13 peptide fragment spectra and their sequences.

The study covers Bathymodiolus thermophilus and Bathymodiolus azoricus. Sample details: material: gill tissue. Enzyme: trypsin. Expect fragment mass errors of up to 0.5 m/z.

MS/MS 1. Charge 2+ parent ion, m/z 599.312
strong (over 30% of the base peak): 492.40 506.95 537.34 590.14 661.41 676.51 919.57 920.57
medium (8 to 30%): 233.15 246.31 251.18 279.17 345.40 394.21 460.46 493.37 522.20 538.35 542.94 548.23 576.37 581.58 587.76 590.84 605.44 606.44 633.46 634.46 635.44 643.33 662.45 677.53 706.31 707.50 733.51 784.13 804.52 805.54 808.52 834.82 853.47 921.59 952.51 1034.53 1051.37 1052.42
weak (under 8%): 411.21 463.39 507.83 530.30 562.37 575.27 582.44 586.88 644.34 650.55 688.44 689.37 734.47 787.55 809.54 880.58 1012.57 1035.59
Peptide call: YDDQALFVVK
Probability: 99%
Explained intensity: 44% | Precursor neutral mass: 1196.609 Da | Order not shown by the fragments: Y1-D2, V9-K10
Annotation: 919.57 is y8 | 492.40 is y4 | 676.51 is y6 | 590.14 is precursor-H2O(2+) | 920.57 is y8 13C | 279.17 is b2 | 605.44 is y5 | 706.31 is b6 | 345.40 is y3 | 1034.53 is y9 or b9-NH3 | 804.52 is y7 | 952.51 is b8 | 522.20 is b4 | 677.53 is y6 13C | 493.37 is y4 13C | 394.21 is b3 | 251.18 is a2 | 246.31 is y2 | 853.47 is b7 | 606.44 is y5 13C | 460.46 is y8(2+) | 805.54 is y7 13C | 689.37 is b6-NH3 | 575.27 is b5-H2O | 688.44 is b6-H2O | 787.55 is y7-NH3

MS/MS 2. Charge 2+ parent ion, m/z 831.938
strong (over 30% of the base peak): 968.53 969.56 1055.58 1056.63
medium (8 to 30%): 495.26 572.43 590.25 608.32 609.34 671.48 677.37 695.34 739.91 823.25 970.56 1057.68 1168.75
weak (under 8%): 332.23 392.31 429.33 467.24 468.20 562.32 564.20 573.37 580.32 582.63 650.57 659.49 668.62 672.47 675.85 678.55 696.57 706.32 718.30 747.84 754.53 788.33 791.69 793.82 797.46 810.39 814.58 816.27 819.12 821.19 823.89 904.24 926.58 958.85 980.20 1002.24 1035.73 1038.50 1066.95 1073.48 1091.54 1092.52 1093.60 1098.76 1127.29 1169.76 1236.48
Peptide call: TDDYISPSIVGNLLR
Probability: 99%
Explained intensity: 66% | Precursor neutral mass: 1661.861 Da | Order not shown by the fragments: T1-D3, P7-I9, G11-R15
Annotation: 1055.58 is y10 | 968.53 is y9 | 1056.63 is y10 13C | 969.56 is y9 13C | 608.32 is b5 | 823.25 is precursor-H2O(2+) | 695.34 is b6 | 671.48 is y6 | 572.43 is y5 | 1168.75 is y11 | 590.25 is b5-H2O | 677.37 is b6-H2O | 609.34 is b5 13C | 495.26 is b4 | 580.32 is a5 | 1091.54 is b10 | 1169.76 is y11 13C | 672.47 is y6 13C | 467.24 is a4 | 1092.52 is b10 13C | 332.23 is b3 | 1073.48 is b10-H2O

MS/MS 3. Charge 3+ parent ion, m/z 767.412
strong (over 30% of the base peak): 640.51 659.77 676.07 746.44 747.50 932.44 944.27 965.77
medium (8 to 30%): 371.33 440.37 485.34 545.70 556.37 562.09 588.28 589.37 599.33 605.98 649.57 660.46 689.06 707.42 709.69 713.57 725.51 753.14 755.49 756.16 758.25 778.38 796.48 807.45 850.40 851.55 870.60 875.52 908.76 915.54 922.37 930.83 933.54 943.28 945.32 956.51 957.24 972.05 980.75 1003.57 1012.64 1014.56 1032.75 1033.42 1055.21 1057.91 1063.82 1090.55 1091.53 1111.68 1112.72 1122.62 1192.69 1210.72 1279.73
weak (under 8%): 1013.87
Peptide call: VGIAVATIATDVVSAGEFNNPVR
Probability: 99%
Explained intensity: 55% | Precursor neutral mass: 2299.214 Da | Order not shown by the fragments: V1-A4, A6-I8, T10-D11, P21-R23
Annotation: 932.44 is y8 | 965.77 is b20(2+) | 640.51 is b14-H2O(2+) | 746.44 is y6 | 676.07 is b15-H2O(2+) | 1063.82 is b22(2+) or y21-H2O(2+) | 371.33 is y3 | 1210.72 is b13 | 1111.68 is b12 | 605.98 is b13(2+) | 599.33 is y5 | 933.54 is y8 13C | 485.34 is y4 | 713.57 is b16(2+) | 1090.55 is y10 | 725.51 is b8 | 875.52 is y7 | 1112.72 is b12 13C | 851.55 is b18(2+) | 556.37 is b12(2+) | 649.57 is b14(2+) | 1003.57 is y9 | 753.14 is y14(2+) | 956.51 is b20-H2O(2+) | 1012.64 is b11 | 1279.73 is b14-H2O | 1091.53 is y10 13C | 796.48 is b9 | 440.37 is b5 | 1192.69 is b13-H2O | 908.76 is b19(2+) | 980.75 is y19(2+)

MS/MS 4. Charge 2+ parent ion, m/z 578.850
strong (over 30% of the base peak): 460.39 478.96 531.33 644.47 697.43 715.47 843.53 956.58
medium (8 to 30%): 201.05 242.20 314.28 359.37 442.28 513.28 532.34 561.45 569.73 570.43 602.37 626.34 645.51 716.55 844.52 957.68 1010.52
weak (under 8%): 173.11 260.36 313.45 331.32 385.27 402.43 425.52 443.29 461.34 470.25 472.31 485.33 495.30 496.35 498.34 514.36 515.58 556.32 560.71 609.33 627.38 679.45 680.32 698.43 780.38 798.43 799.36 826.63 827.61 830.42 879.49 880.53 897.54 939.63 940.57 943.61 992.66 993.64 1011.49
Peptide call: AELQALATVLK
Probability: 99%
Explained intensity: 85% | Precursor neutral mass: 1155.685 Da | Order not shown by the fragments: A1-E2
Annotation: 478.96 is y9(2+) | 715.47 is y7 | 843.53 is y8 | 644.47 is y6 | 531.33 is y5 | 460.39 is y4 | 956.58 is y9 | 697.43 is b7 | 569.73 is precursor-H2O(2+) | 626.34 is b6 | 716.55 is y7 13C | 513.28 is b5 | 314.28 is b3 | 957.68 is y9 13C | 201.05 is b2 | 844.52 is y8 13C | 242.20 is y2-H2O | 442.28 is b4 | 1010.52 is b10 | 645.51 is y6 13C | 359.37 is y3 | 532.34 is y5 13C | 879.49 is b9-H2O | 461.34 is y4 13C | 798.43 is b8 | 992.66 is b10-H2O | 1011.49 is b10 13C | 173.11 is a2 | 609.33 is b6-NH3 | 495.30 is b5-H2O | 897.54 is b9 | 680.32 is b7-NH3 | 939.63 is y9-NH3 | 780.38 is b8-H2O | 679.45 is b7-H2O | 485.33 is a5 | 799.36 is b8 13C | 940.57 is y9-NH3 13C

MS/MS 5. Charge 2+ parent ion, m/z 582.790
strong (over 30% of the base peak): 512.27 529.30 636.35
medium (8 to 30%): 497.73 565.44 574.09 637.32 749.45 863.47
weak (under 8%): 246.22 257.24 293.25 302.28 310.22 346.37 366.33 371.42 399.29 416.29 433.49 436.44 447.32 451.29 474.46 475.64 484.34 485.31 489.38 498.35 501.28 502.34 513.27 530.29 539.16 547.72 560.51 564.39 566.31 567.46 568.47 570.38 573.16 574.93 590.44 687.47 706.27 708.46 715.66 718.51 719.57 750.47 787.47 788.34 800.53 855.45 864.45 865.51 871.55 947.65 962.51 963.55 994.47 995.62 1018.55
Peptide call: GLMNIPDNYK
Probability: 99%
Explained intensity: 72% | Precursor neutral mass: 1163.565 Da | Order not shown by the fragments: G1-L2, D7-N8
Annotation: 636.35 is y5 | 529.30 is b5 | 512.27 is b5-NH3 | 637.32 is y5 13C | 574.09 is precursor-H2O(2+) | 497.73 is y8(2+) | 863.47 is y7 | 749.45 is y6 | 530.29 is b5 13C | 513.27 is b5-NH3 13C | 501.28 is a5 | 864.45 is y7 13C | 994.47 is y8 | 750.47 is y6 13C | 416.29 is b4 | 310.22 is y2 | 995.62 is y8 13C | 539.16 is y4 | 1018.55 is b9 | 855.45 is b8

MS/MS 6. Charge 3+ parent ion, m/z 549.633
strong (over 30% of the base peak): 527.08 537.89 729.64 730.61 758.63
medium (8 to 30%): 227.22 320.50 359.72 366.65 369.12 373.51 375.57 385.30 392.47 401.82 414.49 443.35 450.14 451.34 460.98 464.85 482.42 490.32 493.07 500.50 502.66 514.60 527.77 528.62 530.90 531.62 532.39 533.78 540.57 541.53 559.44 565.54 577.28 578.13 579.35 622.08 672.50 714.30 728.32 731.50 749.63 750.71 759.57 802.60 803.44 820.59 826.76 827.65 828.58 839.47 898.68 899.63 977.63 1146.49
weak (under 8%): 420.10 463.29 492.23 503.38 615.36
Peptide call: IGDTIDIVATASETLK
Probability: 90%
Explained intensity: 35% | Precursor neutral mass: 1645.877 Da | Order not shown by the fragments: I1-D6, T10-A11, E13-K16
Annotation: 527.08 is b11-H2O(2+) | 758.63 is y15-H2O(2+) | 414.49 is b8(2+) | 450.14 is b9(2+) | 820.59 is y8 | 579.35 is b12(2+) | 728.32 is b7 | 749.63 is y7 | 490.32 is y4 | 577.28 is y5 | 827.65 is b8 | 750.71 is y7 13C | 898.68 is b9 | 369.12 is b4-H2O | 500.50 is b10(2+) or b5 | 615.36 is b6

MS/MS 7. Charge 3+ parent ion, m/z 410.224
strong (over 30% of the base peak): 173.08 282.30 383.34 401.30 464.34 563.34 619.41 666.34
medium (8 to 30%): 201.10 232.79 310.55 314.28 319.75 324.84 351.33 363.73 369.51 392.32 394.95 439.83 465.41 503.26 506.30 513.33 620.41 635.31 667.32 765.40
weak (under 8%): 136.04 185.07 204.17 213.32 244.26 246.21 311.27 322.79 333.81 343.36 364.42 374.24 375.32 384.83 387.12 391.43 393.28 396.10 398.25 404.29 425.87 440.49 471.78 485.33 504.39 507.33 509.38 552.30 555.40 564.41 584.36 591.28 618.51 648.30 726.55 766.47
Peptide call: KASESYVIFGK
Probability: 99%
Explained intensity: 53% | Precursor neutral mass: 1227.650 Da | Order not shown by the fragments: K1-S3, E4-S5, G10-K11
Annotation: 464.34 is y4 | 666.34 is b6 | 383.34 is b7(2+) | 563.34 is y5 | 282.30 is y5(2+) | 351.33 is y3 | 465.41 is y4 13C | 506.30 is y9-H2O(2+) | 324.84 is b6-H2O(2+) | 439.83 is b8(2+) | 503.26 is b5 | 765.40 is b7 | 363.73 is y6(2+) | 232.79 is y4(2+) | 667.32 is b6 13C | 513.33 is b9(2+) | 136.04 is imm Y | 564.41 is y5 13C | 471.78 is y8(2+) | 333.81 is b6(2+) | 504.39 is b5 13C | 766.47 is b7 13C | 648.30 is b6-H2O | 726.55 is y6 | 204.17 is y2

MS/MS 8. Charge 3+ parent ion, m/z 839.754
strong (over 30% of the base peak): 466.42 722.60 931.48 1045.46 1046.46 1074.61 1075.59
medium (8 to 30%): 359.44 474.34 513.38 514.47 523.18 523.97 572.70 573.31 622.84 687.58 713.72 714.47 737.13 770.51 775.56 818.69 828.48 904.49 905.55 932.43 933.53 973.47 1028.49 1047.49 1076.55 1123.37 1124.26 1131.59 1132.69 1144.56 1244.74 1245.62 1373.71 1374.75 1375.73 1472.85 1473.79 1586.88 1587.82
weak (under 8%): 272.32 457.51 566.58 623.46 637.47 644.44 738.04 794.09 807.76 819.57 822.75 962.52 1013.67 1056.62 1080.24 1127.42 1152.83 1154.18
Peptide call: IGIVNFMEGIGLEVNPNM[+15.9949]VDSPR
Probability: 99%
Explained intensity: 75% | Precursor neutral mass: 2516.240 Da | Order not shown by the fragments: I1-F6, G9-I10, P16-M18, P22-R23
Annotation: 931.48 is y8 | 1074.61 is b10 | 1045.46 is y9 | 466.42 is y8(2+) | 1046.46 is y9 13C | 722.60 is y13(2+) | 1075.59 is b10 13C | 932.43 is y8 13C | 737.13 is b14(2+) | 1373.71 is b13 | 687.58 is b13(2+) | 1131.59 is b11 | 973.47 is b18(2+) | 523.18 is y9(2+) | 1374.75 is b13 13C | 572.70 is y10(2+) | 573.31 is y5 | 1132.69 is b11 13C | 1586.88 is b15 | 1144.56 is y10 | 1028.49 is y9-NH3 | 1244.74 is b12 | 1123.37 is b21(2+) | 622.84 is b12(2+) | 474.34 is y4 | 775.56 is b7 | 1245.62 is b12 13C | 904.49 is b8 | 1472.85 is b14 | 1013.67 is b19-H2O(2+) | 566.58 is b11(2+) | 644.44 is b6 | 272.32 is y2 | 807.76 is y15(2+) | 794.09 is b15(2+) | 637.47 is y11(2+) | 1080.24 is b20(2+) | 1056.62 is b10-H2O

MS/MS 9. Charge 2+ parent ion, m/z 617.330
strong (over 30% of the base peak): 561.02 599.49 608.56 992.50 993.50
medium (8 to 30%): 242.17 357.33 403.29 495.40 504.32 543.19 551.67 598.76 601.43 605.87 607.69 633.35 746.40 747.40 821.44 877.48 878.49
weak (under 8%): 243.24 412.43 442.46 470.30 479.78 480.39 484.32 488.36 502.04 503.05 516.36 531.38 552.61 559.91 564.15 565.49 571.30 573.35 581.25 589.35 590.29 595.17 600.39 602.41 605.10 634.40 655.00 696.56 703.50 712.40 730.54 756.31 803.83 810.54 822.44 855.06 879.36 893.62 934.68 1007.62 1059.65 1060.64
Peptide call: IKDMIETLDR
Probability: 99%
Explained intensity: 57% | Precursor neutral mass: 1232.645 Da | Order not shown by the fragments: L8-D9
Annotation: 992.50 is y8 | 608.56 is precursor-H2O(2+) | 561.02 is y9(2+) | 993.50 is y8 13C | 504.32 is y4 | 633.35 is y5 | 746.40 is y6 | 877.48 is y7 | 601.43 is b5 | 403.29 is y3 | 878.49 is y7 13C | 242.17 is b2 | 747.40 is y6 13C | 357.33 is b3 | 1059.65 is b9 | 634.40 is y5 13C | 488.36 is b4 | 602.41 is b5 13C | 470.30 is b4-H2O | 573.35 is a5 | 712.40 is b6-H2O | 730.54 is b6 | 1060.64 is b9 13C

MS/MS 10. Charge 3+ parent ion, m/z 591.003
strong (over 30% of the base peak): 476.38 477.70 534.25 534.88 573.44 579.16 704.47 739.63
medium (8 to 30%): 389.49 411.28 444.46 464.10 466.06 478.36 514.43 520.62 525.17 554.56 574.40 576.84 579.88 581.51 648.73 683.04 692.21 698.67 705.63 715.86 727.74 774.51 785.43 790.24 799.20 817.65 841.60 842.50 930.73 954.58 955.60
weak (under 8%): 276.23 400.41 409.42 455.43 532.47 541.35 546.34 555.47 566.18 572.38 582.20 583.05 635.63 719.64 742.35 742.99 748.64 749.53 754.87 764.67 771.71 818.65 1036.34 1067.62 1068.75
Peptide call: AEQGKDVIILLDSITR
Probability: 99%
Explained intensity: 54% | Precursor neutral mass: 1769.987 Da | Order not shown by the fragments: A1-K5, D6-I8, L11-D12
Annotation: 534.25 is b10(2+) | 704.47 is y6 | 476.38 is y4 | 477.70 is b9(2+) | 739.63 is b14-H2O(2+) | 841.60 is b8 or y15-H2O(2+) | 954.58 is b9 | 817.65 is y7 | 799.20 is b15(2+) | 955.60 is b9 13C | 692.21 is b13(2+) | 648.73 is b12(2+) | 705.63 is y6 13C | 930.73 is y8 | 683.04 is b13-H2O(2+) | 514.43 is b5 | 790.24 is b15-H2O(2+) | 466.06 is y8(2+) | 276.23 is y2 | 748.64 is b14(2+) | 1067.62 is b10 | 818.65 is y7 13C | 409.42 is y7(2+)

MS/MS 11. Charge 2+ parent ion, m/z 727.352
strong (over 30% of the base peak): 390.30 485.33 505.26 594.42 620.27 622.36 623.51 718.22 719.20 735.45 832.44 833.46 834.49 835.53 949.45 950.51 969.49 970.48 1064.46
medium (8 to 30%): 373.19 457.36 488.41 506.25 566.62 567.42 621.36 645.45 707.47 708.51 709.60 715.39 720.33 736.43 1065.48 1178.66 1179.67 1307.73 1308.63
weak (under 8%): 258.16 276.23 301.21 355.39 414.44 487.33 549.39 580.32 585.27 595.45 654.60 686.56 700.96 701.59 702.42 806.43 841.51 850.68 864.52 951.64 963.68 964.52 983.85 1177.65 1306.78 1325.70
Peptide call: [-17.0265]-QPLYHLVDDNEK
Probability: 99%
Explained intensity: 76% | Precursor neutral mass: 1452.689 Da | Order not shown by the fragments: Q1-Y4
Annotation: 622.36 is b5 | 832.44 is y7 | 505.26 is y4 | 969.49 is y8 | 834.49 is b7 | 949.45 is b8 | 620.27 is y5 | 1064.46 is b9 | 485.33 is b4 or y8(2+) | 718.22 is precursor-H2O(2+) | 735.45 is b6 | 623.51 is b5 13C | 833.46 is y7 13C | 950.51 is b8 13C | 970.48 is y8 13C | 835.53 is b7 13C | 390.30 is y3 | 1307.73 is b11 | 1308.63 is b11 13C | 1065.48 is b9 13C | 707.47 is a6 | 645.45 is b11-H2O(2+) | 1178.66 is b10 | 736.43 is b6 13C | 1179.67 is b10 13C | 373.19 is y3-NH3 | 457.36 is a4 | 621.36 is y5 13C | 506.25 is y4 13C | 1325.70 is y11-NH3 | 806.43 is a7 | 276.23 is y2 | 487.33 is y4-H2O | 258.16 is y2-H2O

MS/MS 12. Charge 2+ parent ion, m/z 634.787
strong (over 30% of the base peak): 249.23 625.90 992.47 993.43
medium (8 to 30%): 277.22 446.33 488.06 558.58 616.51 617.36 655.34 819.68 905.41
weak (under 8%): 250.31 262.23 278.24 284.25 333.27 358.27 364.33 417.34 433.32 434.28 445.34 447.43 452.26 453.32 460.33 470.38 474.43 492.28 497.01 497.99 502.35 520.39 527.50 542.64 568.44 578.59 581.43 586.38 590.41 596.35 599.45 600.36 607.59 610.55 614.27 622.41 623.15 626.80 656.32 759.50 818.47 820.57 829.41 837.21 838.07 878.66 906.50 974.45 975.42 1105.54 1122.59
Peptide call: YLSSYYTEDK
Probability: 99%
Explained intensity: 64% | Precursor neutral mass: 1267.559 Da | Order not shown by the fragments: T7-E8
Annotation: 992.47 is y8 | 625.90 is precursor-H2O(2+) | 993.43 is y8 13C | 249.23 is a2 | 277.22 is b2 | 905.41 is y7 | 655.34 is y5 | 818.47 is y6 | 492.28 is y4 | 614.27 is b5 | 586.38 is a5 | 974.45 is y8-H2O | 906.50 is y7 13C | 596.35 is b5-H2O | 364.33 is b3 | 433.32 is b4-H2O | 262.23 is y2 | 1105.54 is y9 | 656.32 is y5 13C | 1122.59 is b9

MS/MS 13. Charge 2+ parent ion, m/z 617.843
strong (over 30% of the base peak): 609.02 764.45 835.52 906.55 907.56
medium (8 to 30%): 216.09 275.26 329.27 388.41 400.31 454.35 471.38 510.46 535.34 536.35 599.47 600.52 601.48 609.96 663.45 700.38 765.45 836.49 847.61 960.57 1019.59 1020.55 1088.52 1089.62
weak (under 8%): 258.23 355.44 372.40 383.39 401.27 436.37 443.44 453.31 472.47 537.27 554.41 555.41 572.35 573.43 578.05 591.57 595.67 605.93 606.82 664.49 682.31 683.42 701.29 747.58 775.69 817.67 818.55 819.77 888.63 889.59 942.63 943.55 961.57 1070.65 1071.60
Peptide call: TNIAATQFIQK
Probability: 99%
Explained intensity: 82% | Precursor neutral mass: 1233.671 Da | Order not shown by the fragments: T1-N2
Annotation: 609.02 is precursor-H2O(2+) | 906.55 is y8 | 835.52 is y7 | 764.45 is y6 | 907.56 is y8 13C | 329.27 is b3 | 216.09 is b2 | 1019.59 is y9 | 836.49 is y7 13C | 535.34 is y4 | 1088.52 is b10 | 663.45 is y5 | 471.38 is b5 | 400.31 is b4 | 510.46 is y9(2+) | 1020.55 is y9 13C | 960.57 is b9 | 765.45 is y6 13C | 388.41 is y3 | 536.35 is y4 13C | 1089.62 is b10 13C | 700.38 is b7 | 275.26 is y2 | 847.61 is b8 | 572.35 is b6 | 961.57 is b9 13C | 682.31 is b7-H2O | 554.41 is b6-H2O | 664.49 is y5 13C | 1071.60 is b10-NH3 | 888.63 is y8-H2O | 258.23 is y2-NH3 | 472.47 is b5 13C | 943.55 is b9-NH3 | 701.29 is b7 13C | 453.31 is b5-H2O | 942.63 is b9-H2O | 1070.65 is b10-H2O | 401.27 is b4 13C | 372.40 is a4